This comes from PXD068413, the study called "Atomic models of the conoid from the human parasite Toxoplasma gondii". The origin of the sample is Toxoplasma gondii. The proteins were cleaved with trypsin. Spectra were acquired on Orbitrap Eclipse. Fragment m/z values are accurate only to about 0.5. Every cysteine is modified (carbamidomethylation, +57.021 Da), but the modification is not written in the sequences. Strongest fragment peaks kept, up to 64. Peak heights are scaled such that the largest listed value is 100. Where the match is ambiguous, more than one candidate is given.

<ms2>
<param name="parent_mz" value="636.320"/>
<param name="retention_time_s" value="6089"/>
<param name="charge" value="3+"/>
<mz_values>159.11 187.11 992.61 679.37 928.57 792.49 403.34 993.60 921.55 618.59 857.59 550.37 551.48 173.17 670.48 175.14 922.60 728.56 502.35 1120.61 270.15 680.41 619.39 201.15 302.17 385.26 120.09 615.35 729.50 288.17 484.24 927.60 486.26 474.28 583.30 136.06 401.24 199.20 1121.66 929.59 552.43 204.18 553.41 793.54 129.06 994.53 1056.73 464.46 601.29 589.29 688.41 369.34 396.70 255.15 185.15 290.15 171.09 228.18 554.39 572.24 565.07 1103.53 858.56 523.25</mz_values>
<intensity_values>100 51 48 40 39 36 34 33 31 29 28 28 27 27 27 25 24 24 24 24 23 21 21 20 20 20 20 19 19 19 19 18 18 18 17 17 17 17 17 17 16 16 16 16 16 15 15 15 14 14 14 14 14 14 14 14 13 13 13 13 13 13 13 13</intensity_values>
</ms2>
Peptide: SVTVSDVVQAELEM(ox)LDR [0.99]
Formula: C79H135N21O31S
Calculated monoisotopic mass: 1905.9354 Da
Backbone bonds with an ion: 14 of 16
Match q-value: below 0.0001
Species: Toxoplasma gondii
Residues the ladder does not order: S1-V2, V4-S5
Peaks accounted for: 175.14: y1 | 290.15: y2 | 403.34: y3 | 550.37: y4 | 679.37: y5 | 792.49: y6 | 921.55: y7 | 992.61: y8 | 1120.61: y9 | 187.11: b2 | 288.17: b3 | 474.28: b5 | 589.29: b6 | 688.41: b7 | 369.34: b4-18 | 159.11: a2 | 385.26: b8-18^2+ or y3-18 | 670.48: b7-18 or b13-18^2+ | 680.41: y5 isotope | 793.54: y6 isotope | 993.60: y8 isotope | 1121.66: y9 isotope